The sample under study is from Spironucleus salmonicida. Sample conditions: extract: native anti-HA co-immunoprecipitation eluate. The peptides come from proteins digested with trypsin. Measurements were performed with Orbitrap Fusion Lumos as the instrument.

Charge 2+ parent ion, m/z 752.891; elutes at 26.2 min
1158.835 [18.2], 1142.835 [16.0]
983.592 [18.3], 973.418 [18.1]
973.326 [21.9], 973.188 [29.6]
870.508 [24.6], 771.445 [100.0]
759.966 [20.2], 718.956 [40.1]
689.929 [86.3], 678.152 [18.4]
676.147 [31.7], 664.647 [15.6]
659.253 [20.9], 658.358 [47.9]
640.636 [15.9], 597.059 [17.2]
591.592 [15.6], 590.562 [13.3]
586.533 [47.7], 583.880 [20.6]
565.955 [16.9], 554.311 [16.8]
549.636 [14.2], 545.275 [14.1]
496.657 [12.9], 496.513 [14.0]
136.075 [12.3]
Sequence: YNDELVLIQNQR 90%
Theoretical neutral mass: 1503.7682 Da
Bonds covered: 5 of 11
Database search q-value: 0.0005
Explained peaks:
545.275	y4
658.358	y5
771.445	y6
870.508	y7
983.592	y8
136.075	immonium Y